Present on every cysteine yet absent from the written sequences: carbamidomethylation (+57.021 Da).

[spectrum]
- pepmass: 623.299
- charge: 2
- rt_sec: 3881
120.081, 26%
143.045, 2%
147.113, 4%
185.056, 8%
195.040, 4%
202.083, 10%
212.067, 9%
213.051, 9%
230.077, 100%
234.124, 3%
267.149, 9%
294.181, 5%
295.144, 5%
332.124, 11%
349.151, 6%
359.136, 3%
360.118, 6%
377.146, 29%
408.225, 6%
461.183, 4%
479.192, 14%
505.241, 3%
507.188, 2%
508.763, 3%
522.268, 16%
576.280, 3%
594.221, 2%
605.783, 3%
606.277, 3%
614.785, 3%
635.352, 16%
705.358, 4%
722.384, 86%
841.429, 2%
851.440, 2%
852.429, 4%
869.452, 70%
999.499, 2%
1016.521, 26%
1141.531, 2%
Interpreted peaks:
  147.113 y1
  294.181 y2
  408.225 y3
  522.268 y4
  635.352 y5
  722.384 y6
  869.452 y7
  1016.521 y8
  508.763 y8++
  230.077 b2
  377.146 b3
  505.241 y4-NH3
  705.358 y6-NH3
  851.440 y7-H2O
  852.429 y7-NH3
  999.499 y8-NH3
  212.067 b2-H2O
  213.051 b2-NH3
  359.136 b3-H2O
  360.118 b3-NH3
  507.188 b4-NH3
  594.221 b5-NH3
  202.083 a2
  349.151 a3
  614.785 precursor-NH3++
  267.149 internal FF-CO
  295.144 internal FF
  120.081 immonium F
Sequence: DNFFSLNNFK (99%)
Mods: none
Monoisotopic mass: 1244.5826 Da
Share of listed intensity explained: 89%
Bonds covered: 8 of 9
Protein match: Pre-mRNA-splicing factor cwf11 (cwf11, O94508)
Organism: Schizosaccharomyces pombe
Measured neutral mass: 1244.583 Da
Order not fixed by the main ion series: D1-N2

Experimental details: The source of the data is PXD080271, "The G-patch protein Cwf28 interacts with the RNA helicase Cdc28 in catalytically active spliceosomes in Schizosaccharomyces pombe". Species: Schizosaccharomyces pombe. The study asks which proteins associate with the essential fission yeast G-patch protein Cwf28, to place it within the spliceosome. Native Cwf28-containing complexes were isolated by tandem affinity purification from a TAP-tagged strain and identified by LC-MS/MS. Two biological replicates were each measured in technical duplicate, with no control pulldown. Sample details: strain: h- cwf28-TAP::KanMX4; genotype: Cwf28 C-terminally TAP-tagged; material: tandem affinity purification eluate from cells; treatment: bait: Cwf28-TAP; medium: YE + 5S, 32 °C; extract: tandem affinity purification, tryptic digest. Proteolysis: trypsin. Setup: LTQ Orbitrap Elite, HCD.